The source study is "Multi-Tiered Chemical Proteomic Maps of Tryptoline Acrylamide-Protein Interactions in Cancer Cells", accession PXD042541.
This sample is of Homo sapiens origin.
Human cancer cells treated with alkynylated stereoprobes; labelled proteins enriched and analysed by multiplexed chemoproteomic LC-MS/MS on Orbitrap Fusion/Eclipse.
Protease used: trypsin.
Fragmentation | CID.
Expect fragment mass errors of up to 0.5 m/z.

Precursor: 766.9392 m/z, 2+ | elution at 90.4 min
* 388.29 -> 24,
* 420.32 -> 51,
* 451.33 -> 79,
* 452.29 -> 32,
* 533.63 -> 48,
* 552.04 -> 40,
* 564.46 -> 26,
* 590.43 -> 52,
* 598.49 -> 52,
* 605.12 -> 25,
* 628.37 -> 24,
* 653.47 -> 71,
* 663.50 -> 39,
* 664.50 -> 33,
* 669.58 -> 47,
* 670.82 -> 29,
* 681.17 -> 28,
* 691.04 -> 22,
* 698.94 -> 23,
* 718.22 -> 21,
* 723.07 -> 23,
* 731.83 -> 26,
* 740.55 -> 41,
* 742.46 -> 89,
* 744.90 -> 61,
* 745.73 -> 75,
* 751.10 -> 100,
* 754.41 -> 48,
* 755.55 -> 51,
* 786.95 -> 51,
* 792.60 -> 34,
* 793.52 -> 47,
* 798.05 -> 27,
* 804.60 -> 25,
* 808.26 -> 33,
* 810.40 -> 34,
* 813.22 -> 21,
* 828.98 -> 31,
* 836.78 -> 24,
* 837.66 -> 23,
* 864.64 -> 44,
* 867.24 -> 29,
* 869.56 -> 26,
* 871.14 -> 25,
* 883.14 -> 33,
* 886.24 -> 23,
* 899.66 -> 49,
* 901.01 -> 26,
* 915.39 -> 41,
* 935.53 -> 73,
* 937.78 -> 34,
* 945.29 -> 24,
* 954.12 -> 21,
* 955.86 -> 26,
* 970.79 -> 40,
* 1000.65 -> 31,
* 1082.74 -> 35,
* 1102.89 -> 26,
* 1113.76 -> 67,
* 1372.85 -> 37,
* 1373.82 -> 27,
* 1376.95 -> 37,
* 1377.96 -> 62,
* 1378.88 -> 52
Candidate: [TMTpro]-DLMEAAFK[TMTpro] (prob. 99%)
PTMs: a TMTpro tag on the N-terminus and a TMTpro tag on K8; Calculated monoisotopic mass: 1531.8565 Da; Error: +4.8 ppm; Intensity explained: 25%; Bond coverage: 7 of 7; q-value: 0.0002; From protein: Midasin (MDN1, Q9NU22); Position in protein: 147-154
Annotated peaks:
* 388.29 -> 24 = n/a,
* 420.32 -> 51 = b1,
* 451.33 -> 79 = y1,
* 452.29 -> 32 = y1 13C,
* 533.63 -> 48 = n/a,
* 552.04 -> 40 = n/a,
* 564.46 -> 26 = n/a,
* 590.43 -> 52 = n/a,
* 598.49 -> 52 = y2,
* 605.12 -> 25 = n/a,
* 628.37 -> 24 = n/a,
* 653.47 -> 71 = n/a,
* 663.50 -> 39 = n/a,
* 664.50 -> 33 = n/a,
* 669.58 -> 47 = y3,
* 670.82 -> 29 = n/a,
* 681.17 -> 28 = n/a,
* 691.04 -> 22 = n/a,
* 698.94 -> 23 = n/a,
* 718.22 -> 21 = n/a,
* 723.07 -> 23 = n/a,
* 731.83 -> 26 = n/a,
* 740.55 -> 41 = y4,
* 742.46 -> 89 = n/a,
* 744.90 -> 61 = n/a,
* 745.73 -> 75 = n/a,
* 751.10 -> 100 = n/a,
* 754.41 -> 48 = n/a,
* 755.55 -> 51 = n/a,
* 786.95 -> 51 = n/a,
* 792.60 -> 34 = n/a,
* 793.52 -> 47 = b4,
* 798.05 -> 27 = n/a,
* 804.60 -> 25 = n/a,
* 808.26 -> 33 = n/a,
* 810.40 -> 34 = n/a,
* 813.22 -> 21 = n/a,
* 828.98 -> 31 = n/a,
* 836.78 -> 24 = n/a,
* 837.66 -> 23 = n/a,
* 864.64 -> 44 = b5,
* 867.24 -> 29 = n/a,
* 869.56 -> 26 = y5,
* 871.14 -> 25 = n/a,
* 883.14 -> 33 = n/a,
* 886.24 -> 23 = n/a,
* 899.66 -> 49 = n/a,
* 901.01 -> 26 = n/a,
* 915.39 -> 41 = n/a,
* 935.53 -> 73 = b6,
* 937.78 -> 34 = n/a,
* 945.29 -> 24 = n/a,
* 954.12 -> 21 = n/a,
* 955.86 -> 26 = n/a,
* 970.79 -> 40 = n/a,
* 1000.65 -> 31 = y6,
* 1082.74 -> 35 = b7,
* 1102.89 -> 26 = n/a,
* 1113.76 -> 67 = y7,
* 1372.85 -> 37 = n/a,
* 1373.82 -> 27 = n/a,
* 1376.95 -> 37 = n/a,
* 1377.96 -> 62 = n/a,
* 1378.88 -> 52 = n/a